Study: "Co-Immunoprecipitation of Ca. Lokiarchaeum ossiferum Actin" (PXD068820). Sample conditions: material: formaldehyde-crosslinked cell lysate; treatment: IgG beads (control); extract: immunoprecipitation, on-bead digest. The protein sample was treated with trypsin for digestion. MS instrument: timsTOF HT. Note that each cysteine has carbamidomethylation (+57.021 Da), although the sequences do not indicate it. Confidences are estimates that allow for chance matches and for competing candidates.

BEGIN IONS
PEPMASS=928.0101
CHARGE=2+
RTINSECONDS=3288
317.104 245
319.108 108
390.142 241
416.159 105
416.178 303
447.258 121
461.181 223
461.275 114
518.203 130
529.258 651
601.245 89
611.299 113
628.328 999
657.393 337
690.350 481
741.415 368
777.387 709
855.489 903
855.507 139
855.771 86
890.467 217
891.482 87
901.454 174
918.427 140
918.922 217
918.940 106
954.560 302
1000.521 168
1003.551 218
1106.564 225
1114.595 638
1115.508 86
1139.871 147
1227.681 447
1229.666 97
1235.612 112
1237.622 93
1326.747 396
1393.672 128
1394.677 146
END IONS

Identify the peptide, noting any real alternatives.
* NSDVIVICVPTPVSINK (confidence 99%)

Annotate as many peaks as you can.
{"317.104": "b3+", "416.178": "b4+", "461.275": "y4+", "529.258": "b5+", "611.299": "b6-NH3+", "628.328": "b6+", "657.393": "y6+", "741.415": "b7+", "855.489": "y8+", "901.454": "b8+", "954.560": "y9+", "1000.521": "b9+", "1114.595": "y10+", "1227.681": "y11+", "1326.747": "y12+"}

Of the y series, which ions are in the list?
y4, y6, y8, y9, y10, y11 and y12.

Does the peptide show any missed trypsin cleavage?
Missed cleavages: none.

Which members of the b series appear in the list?
b3, b4, b5, b6, b7, b8 and b9.

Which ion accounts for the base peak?
The ion observed at m/z 628.328 is b6+. It represents the first 6 residues (NSDVIV), charge 1+.